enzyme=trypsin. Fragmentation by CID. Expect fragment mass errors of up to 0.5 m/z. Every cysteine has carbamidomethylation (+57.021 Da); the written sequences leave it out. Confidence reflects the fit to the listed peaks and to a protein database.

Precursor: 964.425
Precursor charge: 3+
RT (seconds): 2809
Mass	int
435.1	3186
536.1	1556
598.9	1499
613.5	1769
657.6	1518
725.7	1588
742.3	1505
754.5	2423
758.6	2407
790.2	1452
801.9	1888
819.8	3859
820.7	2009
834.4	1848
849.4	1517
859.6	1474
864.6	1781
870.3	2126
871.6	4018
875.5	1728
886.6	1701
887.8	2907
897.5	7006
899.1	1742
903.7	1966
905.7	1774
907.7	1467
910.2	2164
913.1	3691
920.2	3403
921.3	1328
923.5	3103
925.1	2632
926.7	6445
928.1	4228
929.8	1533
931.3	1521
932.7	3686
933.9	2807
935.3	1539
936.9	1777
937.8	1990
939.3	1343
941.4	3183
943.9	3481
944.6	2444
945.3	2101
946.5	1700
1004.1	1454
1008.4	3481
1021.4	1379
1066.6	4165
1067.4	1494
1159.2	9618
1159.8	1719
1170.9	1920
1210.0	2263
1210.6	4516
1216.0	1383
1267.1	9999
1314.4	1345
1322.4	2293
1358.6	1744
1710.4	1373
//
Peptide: NDQDTWDYTNPNLSGQGDPGSNPNKR isolated at M+1
Assignment confidence: 0.85
Explained intensity: 23%
Cleavages seen: 8 of 25
Fragment matches: y8++ (435.1), y13++ (657.6), b6-H2O (742.3), y16++ (819.8), y19++ (1008.4), b8-NH3 (1021.4), y21++ (1159.2), y22++ (1210.0), y23++ (1267.1), b25++ (1358.6)